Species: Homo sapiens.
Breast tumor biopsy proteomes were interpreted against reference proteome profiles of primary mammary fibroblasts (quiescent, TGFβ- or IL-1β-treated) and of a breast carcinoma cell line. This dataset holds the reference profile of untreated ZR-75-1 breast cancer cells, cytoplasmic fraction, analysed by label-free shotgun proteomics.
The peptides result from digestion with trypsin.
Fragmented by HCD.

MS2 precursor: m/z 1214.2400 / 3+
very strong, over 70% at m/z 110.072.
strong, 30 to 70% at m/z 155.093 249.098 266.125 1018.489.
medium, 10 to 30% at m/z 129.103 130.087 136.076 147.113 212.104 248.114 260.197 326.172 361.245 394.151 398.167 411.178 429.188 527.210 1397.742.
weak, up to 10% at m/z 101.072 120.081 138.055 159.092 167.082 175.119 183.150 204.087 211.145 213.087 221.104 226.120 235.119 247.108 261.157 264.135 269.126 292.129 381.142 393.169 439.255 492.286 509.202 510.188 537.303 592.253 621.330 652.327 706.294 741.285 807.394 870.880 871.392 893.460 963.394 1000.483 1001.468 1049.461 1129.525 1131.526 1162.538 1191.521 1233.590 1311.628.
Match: HQYYNQEWTLWDRFEVQGLQPNGEEMTLK as its M+1 isotope (prob. 0.90)
PTMs: none; Theoretical neutral mass: 3638.6889 Da; Precursor neutral mass: 3639.698 Da (M+1 peak)
Interpreted peaks:
147.113 y1
260.197 y2
361.245 y3
492.286 y4
621.330 y5
807.394 y7
1018.489 y9
266.125 b2
429.188 b3
592.253 b4
706.294 b5
963.394 b7
1162.538 b17 2+
129.103 y1-H2O
130.087 y1-NH3
1000.483 y9-H2O
1001.468 y9-NH3
1129.525 y10-NH3
248.114 b2-H2O
249.098 b2-NH3
411.178 b3-H2O
212.104 internal PN
226.120 internal QP
264.135 internal QY-CO
269.126 internal PNG
292.129 internal QY
398.167 internal PNGE
527.210 internal PNGEE
101.072 imm Q
110.072 imm H
120.081 imm F
136.076 imm Y
159.092 imm W